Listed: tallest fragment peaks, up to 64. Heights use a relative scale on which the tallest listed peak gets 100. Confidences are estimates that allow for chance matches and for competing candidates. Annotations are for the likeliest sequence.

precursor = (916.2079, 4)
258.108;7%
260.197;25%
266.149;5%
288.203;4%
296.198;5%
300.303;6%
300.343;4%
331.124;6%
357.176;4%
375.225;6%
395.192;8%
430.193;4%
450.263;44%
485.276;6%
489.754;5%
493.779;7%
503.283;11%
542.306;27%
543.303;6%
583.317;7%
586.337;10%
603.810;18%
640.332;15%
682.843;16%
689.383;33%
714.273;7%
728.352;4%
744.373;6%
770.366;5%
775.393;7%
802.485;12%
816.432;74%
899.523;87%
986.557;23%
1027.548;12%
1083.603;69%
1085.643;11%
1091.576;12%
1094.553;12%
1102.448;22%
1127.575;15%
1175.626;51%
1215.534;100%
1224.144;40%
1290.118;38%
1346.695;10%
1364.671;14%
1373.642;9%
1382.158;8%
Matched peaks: y2 +LK at 260.197, y3 +D at 375.225, y4 +Q at 503.283, y6 +SV at 689.383, y8 +PL at 899.523, y8²⁺ at 450.263, y9 +S at 986.557, y9²⁺ at 493.779, y10 +P at 1083.603, y10²⁺ at 542.306, y20²⁺ at 1091.576, y22²⁺ +PA at 1175.626, y23²⁺ +P at 1224.144, y23³⁺ at 816.432, b23²⁺ at 1290.118, b25²⁺ +PS at 1382.158, y4-H2O at 485.276, b25-NH3²⁺ at 1373.642, int(PPA) at 266.149, int(QDL) at 357.176, int(PPAE) at 395.192, int(SVQD) at 430.193, int(PLSVQD) at 640.332
Best match: W[Dioxidation]GPEEDKVELPPAELAQRDIDASPSPLSVQDLK
P(correct): 25%
Other candidates: something else - 75%
Neutral mass: 3660.802 Da

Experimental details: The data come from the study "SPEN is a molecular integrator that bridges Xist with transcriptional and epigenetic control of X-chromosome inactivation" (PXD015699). Sample origin: Mus musculus. The sample: material: nuclear extract; extract: GFP-trap immunoprecipitate. The digesting enzyme was trypsin. The spectra come from Q Exactive HF-X, and fragmentation was by HCD.